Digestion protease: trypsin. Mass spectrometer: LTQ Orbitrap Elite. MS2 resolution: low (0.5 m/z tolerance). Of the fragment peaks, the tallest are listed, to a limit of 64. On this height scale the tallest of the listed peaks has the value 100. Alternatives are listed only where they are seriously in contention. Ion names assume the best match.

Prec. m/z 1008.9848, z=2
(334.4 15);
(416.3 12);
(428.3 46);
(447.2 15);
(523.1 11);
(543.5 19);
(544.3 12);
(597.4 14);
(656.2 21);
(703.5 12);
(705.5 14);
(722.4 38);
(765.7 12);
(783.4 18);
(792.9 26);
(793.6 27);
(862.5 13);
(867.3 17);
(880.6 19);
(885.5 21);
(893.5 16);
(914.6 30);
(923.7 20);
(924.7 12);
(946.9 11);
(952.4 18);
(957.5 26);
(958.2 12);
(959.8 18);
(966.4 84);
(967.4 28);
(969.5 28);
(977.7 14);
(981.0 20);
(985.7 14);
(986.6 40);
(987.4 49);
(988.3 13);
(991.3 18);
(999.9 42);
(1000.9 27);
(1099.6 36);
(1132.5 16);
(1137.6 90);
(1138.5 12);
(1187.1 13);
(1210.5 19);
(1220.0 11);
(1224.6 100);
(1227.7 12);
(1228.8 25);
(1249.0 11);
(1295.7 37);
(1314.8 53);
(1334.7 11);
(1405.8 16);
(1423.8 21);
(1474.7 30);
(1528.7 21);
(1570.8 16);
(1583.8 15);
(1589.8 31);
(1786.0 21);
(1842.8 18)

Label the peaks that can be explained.
334.4 = b2, 416.3 = y3-H2O, 447.2 = b3, 597.4 = y4, 705.5 = b5-NH3, 722.4 = b5, 783.4 = y6, 793.6 = b6, 862.5 = b7-H2O, 880.6 = b7, 969.5 = y8, 977.7 = b8, 999.9 = prec-H2O^2, 1137.6 = y10, 1138.5 = y10+i, 1224.6 = y11, 1295.7 = y12, 1405.8 = y13-H2O, 1423.8 = y13, 1570.8 = y14, 1583.8 = b14

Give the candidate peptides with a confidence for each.
[Carbamidomethyl]-LYIFQASPADAGEYVC[Carbamidomethyl]R (prob. 85%)

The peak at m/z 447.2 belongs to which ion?
That's b3 at m/z 447.2, in other words the first 3 residues (LYI), charge 1+.

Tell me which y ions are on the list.
y4, y6, y8, y10, y11, y12, y13 and y14.

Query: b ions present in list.
b2, b3, b5, b6, b7, b8 and b14.